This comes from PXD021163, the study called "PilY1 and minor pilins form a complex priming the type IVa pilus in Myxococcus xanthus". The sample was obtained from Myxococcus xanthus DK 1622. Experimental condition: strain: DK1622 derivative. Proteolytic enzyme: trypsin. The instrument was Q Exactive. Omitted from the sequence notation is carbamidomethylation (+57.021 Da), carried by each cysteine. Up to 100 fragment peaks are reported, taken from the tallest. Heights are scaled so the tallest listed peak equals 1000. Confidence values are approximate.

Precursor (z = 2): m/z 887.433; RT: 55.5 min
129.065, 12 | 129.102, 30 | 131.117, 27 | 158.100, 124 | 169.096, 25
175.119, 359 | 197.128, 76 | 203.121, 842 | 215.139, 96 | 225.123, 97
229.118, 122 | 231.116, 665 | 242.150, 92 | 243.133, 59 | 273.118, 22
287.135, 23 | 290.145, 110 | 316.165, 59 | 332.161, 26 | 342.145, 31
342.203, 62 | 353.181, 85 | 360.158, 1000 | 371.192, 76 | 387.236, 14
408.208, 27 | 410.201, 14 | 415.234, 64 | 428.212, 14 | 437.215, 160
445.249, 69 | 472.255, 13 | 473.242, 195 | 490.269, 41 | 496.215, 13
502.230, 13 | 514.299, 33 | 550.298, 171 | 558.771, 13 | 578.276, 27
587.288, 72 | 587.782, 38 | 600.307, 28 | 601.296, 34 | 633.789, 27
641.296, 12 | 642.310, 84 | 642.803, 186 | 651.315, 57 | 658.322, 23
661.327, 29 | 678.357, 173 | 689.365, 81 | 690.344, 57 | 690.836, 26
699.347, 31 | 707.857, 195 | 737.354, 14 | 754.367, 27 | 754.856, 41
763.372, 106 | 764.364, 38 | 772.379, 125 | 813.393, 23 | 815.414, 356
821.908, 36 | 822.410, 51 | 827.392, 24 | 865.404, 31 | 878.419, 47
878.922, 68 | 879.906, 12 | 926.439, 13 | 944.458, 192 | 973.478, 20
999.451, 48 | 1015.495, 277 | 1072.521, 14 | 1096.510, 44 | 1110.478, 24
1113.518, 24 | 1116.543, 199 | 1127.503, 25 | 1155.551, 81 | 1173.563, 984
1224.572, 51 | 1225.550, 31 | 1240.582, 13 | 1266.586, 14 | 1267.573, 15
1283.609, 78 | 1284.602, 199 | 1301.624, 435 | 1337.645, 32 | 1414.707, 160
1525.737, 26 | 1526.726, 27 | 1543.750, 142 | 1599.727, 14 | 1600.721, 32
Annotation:
175.119 y1 +R
290.145 y2 +D
437.215 y3 +F
550.298 y4 +L
678.357 y5 +Q
815.414 y6 +H
944.458 y7 +E
1015.495 y8 +A
1116.543 y9 +T
558.771 y9 2+
1173.563 y10 +G
587.288 y10 2+
1301.624 y11 +Q
651.315 y11 2+
1414.707 y12 +L
707.857 y12 2+
1543.750 y13 +E
772.379 y13 2+
821.908 y14 2+ +V
231.116 b2 +MV
360.158 b3 +E
473.242 b4 +L
601.296 b5 +Q
658.322 b6 +G
1096.510 b10
1224.572 b11 +Q
1337.645 b12 +L
273.118 y2-NH3
661.327 y5-NH3
926.439 y7-H2O
1155.551 y10-H2O
578.276 y10-H2O 2+
1283.609 y11-H2O
1284.602 y11-NH3
642.310 y11-H2O 2+
642.803 y11-NH3 2+
699.347 y12-NH3 2+
1525.737 y13-H2O
1526.726 y13-NH3
763.372 y13-H2O 2+
342.145 b3-H2O
641.296 b6-NH3
203.121 a2
332.161 a3
445.249 a4
878.922 precursor-NH3 2+
215.139 EL-CO internal
225.123 EL-H2O internal
229.118 VE internal
242.150 LQ internal
243.133 EL internal
287.135 QGT internal
342.203 VEL internal
353.181 ELQ-H2O internal
371.192 ELQ internal
428.212 ELQG internal
822.410 y14 2+ iso1
Suggested sequence: MVELQGTAEHQLFDR, 0.99
PTMs: none | Formula: C76H120N22O25S | Matched intensity: 87% | Bond coverage: 14 of 14 | Protein's organism: Myxococcus xanthus | Order taken from the database: none